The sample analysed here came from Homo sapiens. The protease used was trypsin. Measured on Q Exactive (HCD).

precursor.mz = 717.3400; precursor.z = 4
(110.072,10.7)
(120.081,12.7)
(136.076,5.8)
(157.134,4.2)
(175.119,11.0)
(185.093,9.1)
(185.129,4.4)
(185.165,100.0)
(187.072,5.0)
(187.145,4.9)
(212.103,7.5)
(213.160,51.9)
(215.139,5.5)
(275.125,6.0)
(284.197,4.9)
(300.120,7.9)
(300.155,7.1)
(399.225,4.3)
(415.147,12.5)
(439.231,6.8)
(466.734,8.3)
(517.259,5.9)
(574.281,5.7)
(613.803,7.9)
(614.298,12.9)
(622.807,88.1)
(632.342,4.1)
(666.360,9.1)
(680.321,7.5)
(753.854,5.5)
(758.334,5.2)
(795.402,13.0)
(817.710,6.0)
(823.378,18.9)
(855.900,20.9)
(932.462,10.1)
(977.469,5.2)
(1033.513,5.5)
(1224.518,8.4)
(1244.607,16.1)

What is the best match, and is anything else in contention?
1. VLADPSDDTK(+114.04)GFFDPNTHENLTYR | 99%

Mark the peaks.
110.072 imm. H, 120.081 imm. F, 136.076 imm. Y, 157.134 LA-CO internal, 175.119 y1, 185.093 PS internal, 185.129 LA internal, 185.165 a2, 187.072 AD internal, 187.145 LT-CO internal, 212.103 PN internal, 213.160 b2, 215.139 LT internal, 284.197 b3, 300.120 DPS internal, 300.155 LAD internal, 399.225 b4, 415.147 DPSD internal, 439.231 y3, 466.734 y7 2+, 517.259 y8 2+, 574.281 y9 2+, 613.803 y10-H2O 2+, 614.298 y10-NH3 2+, 622.807 y10 2+, 666.360 y5, 680.321 y11 2+, 753.854 y12 2+, 758.334 PSDDTK(+114.04) internal, 795.402 y6, 823.378 y20 3+, 855.900 y14 2+, 932.462 y7, 1033.513 y8, 1244.607 y10

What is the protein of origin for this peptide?
Plectin (PLEC, Q15149), residues 3638 to 3661.

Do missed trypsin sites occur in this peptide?
Zero missed sites.

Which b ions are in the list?
b2, b3 and b4.